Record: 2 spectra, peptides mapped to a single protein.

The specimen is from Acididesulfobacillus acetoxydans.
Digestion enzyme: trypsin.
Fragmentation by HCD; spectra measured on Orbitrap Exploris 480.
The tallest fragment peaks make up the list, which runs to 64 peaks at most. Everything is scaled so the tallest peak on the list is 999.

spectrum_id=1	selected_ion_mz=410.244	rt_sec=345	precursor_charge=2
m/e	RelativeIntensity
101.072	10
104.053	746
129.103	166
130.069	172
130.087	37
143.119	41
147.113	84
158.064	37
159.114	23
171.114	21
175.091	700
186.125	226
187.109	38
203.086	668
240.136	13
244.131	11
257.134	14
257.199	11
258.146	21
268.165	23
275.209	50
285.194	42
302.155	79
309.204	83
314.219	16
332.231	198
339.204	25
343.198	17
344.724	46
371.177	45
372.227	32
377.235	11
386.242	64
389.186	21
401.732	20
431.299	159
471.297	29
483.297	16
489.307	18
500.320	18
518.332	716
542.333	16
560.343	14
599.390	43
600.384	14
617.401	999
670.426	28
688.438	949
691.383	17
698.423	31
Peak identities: y1 at 147.11; y2 at 275.21; y3 at 332.23; y4 at 431.30; y5 at 518.33; y6 at 617.40; y6(2+) at 309.20; y7 at 688.44; y7(2+) at 344.72; b2 at 203.09; b3 at 302.16; b4 at 389.19; y1-18 at 129.10; y1-17 at 130.09; y2-18 at 257.20; y3-18 at 314.22; y5-18 at 500.32; y6-18 at 599.39; y7-18 at 670.43; b4-18 at 371.18; a2 at 175.09; prec-17(2+) at 401.73; int(AV-28) at 143.12; int(VS-28) at 159.11; int(AV) at 171.11; int(GK) at 186.13; int(VS) at 187.11; int(AVS-18) at 240.14; int(SVG) at 244.13; int(AVS) at 258.15; int(VGK) at 285.19; int(VSVG) at 343.20; int(SVGK) at 372.23; imm(M) at 104.05
Peptide matches: {"MAVSVGKK": "very high"}

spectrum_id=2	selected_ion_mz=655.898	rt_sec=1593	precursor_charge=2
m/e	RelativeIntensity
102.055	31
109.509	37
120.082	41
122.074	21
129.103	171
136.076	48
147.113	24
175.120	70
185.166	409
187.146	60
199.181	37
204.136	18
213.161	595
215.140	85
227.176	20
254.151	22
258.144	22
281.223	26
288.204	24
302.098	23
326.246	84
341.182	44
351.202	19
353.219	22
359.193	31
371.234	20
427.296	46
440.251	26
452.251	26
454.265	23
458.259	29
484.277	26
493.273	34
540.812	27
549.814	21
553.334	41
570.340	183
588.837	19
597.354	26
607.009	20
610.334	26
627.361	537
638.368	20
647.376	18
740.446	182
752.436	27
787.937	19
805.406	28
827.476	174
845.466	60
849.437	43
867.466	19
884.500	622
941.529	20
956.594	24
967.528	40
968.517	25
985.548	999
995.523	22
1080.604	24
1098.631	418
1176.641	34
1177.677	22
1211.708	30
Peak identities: y1 at 175.12; y2 at 288.20; y5 at 570.34; y6 at 627.36; y7 at 740.45; y8 at 827.48; y9 at 884.50; y10 at 985.55; y10(2+) at 493.27; y11 at 1098.63; y11(2+) at 549.81; y12 at 1211.71; b2 at 213.16; b3 at 326.25; b4 at 427.30; y6-17 at 610.33; y9-17 at 867.47; y10-18 at 967.53; y10-17 at 968.52; y10-18(2+) at 484.28; y11-18(2+) at 540.81; y12-18(2+) at 597.35; b6-18 at 553.33; a2 at 185.17; int(IT-28) at 187.15; int(LI-28) at 199.18; int(IT) at 215.14; int(LI) at 227.18; int(GSL) at 258.14; int(ITGS) at 359.19
Peptide matches: {"VLITGSLGPNALR": "very high"}

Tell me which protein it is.
Dinitrogenase iron-molybdenum cofactor (DEACI_1025, A0A8S0WET8).

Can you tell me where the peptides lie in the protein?
MAVSVGKK (1-8), VLITGSLGPNALR (65-77).

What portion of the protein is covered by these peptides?
21 of the 121 residues, or 17%.